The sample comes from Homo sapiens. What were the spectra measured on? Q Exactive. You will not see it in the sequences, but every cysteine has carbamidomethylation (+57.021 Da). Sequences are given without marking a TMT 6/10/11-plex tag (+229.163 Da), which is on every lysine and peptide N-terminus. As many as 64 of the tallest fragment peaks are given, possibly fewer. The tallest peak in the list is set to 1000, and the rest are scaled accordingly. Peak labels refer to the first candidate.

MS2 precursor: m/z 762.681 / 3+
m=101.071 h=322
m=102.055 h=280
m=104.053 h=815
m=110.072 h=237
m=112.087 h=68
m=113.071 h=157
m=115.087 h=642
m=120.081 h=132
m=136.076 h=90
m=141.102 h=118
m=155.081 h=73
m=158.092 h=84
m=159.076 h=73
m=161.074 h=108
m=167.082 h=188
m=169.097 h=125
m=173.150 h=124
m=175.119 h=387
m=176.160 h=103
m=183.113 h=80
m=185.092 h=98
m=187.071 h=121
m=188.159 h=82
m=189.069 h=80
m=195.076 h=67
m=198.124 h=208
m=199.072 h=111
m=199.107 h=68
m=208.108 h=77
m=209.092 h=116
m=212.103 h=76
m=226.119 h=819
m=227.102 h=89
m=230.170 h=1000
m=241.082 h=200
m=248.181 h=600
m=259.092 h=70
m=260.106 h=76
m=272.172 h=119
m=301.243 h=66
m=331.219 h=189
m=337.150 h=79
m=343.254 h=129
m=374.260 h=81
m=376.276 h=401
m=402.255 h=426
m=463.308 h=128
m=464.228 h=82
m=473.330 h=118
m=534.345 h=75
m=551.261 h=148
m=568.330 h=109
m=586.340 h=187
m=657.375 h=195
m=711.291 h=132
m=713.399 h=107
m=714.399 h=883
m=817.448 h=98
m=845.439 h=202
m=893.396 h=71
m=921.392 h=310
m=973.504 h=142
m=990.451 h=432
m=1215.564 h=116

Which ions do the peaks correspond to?
230.170: whole tag
714.399: b_6+
104.053: imm M
990.451: y_9-H3PO4+
402.255: b_2+
175.119: y_1+
101.071: imm Q
845.439: b_7+
657.375: b_5+
331.219: b_1+
586.340: b_4+
551.261: y_5+
973.504: b_8+
711.291: y_6+
1215.564: y_11-H3PO4+
568.330: b_4-H2O+
817.448: a_7+
158.092: y_1-NH3+
464.228: y_4+
374.260: a_2+
260.106: internal AGM
893.396: y_8-H3PO4+
112.087: imm R-NH3

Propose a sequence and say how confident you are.
TAPSAGMQPQPS[+79.9663]LCSSAMR
Confidence in the match: confident
Could also be: nothing close

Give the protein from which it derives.
Calcium/calmodulin-dependent protein kinase type II subunit gamma (CAMK2G, Q13555), residues 408 to 426.

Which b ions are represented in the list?
b1, b2, b4, b5, b6, b7 and b8.

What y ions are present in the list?
y1, y4, y5 and y6.